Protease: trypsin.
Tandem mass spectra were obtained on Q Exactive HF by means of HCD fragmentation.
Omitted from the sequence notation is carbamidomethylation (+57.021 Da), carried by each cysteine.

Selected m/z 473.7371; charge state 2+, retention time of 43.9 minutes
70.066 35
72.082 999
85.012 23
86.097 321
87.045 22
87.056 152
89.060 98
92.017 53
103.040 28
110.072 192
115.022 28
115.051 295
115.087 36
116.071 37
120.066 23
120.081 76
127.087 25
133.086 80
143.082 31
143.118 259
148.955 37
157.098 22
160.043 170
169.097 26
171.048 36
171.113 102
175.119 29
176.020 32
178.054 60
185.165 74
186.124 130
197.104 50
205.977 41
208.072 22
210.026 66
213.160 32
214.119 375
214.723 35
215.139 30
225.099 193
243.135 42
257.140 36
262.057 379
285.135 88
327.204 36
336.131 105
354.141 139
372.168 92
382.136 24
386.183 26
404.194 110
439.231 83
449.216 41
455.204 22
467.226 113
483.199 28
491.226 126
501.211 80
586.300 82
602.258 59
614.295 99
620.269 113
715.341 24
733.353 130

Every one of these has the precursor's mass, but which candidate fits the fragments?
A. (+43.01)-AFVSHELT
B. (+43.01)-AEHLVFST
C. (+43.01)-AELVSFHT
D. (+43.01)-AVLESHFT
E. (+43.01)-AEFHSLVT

It is D, (+43.01)-AVLESHFT.

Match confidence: 85%
Labelled peaks:
120.07 y1
404.19 y3
491.23 y4
620.27 y5
733.35 y6
115.05 b1
214.12 b2
327.20 b3
386.18 y3-H2O
602.26 y5-H2O
715.34 y6-H2O
87.06 a1
186.12 a2
185.17 internal-VL-CO
197.10 internal-SH-CO
213.16 internal-VL
215.14 internal-LE-CO
225.10 internal-SH
243.14 internal-LE
257.14 internal-HF-CO
285.14 internal-HF
336.13 internal-ESH-H2O
354.14 internal-ESH
372.17 internal-SHF
467.23 internal-LESH
501.21 internal-ESHF
72.08 imm V
86.10 imm L/I
110.07 imm H
120.08 imm F